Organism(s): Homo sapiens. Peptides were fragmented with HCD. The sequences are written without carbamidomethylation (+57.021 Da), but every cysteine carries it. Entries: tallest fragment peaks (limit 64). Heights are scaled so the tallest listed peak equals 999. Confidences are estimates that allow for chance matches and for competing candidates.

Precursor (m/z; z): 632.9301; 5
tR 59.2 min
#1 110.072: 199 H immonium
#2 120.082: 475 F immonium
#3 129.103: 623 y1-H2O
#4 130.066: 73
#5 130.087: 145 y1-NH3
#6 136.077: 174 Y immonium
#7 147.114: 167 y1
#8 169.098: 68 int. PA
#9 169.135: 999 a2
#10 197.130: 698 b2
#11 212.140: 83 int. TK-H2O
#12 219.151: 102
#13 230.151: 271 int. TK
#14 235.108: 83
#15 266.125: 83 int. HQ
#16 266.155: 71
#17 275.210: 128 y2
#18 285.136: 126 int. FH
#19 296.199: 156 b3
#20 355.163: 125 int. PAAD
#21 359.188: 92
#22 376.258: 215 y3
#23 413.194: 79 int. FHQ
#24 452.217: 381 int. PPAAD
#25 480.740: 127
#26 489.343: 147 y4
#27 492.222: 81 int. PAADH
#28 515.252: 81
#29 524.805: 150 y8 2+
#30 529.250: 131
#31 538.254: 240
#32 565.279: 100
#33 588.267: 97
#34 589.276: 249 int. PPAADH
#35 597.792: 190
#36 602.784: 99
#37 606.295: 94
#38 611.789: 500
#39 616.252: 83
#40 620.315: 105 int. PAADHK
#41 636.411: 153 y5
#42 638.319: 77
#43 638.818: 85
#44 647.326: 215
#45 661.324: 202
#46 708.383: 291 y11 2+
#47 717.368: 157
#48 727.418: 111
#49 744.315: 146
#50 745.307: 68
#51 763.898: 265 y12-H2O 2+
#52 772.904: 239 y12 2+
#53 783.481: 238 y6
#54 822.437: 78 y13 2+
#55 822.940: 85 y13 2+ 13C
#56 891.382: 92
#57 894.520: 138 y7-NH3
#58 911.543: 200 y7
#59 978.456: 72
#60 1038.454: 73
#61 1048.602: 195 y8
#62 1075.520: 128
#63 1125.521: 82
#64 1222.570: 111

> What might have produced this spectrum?
VPVPPAADHKGWDFVEGYFHQFFLTKK, probability 99%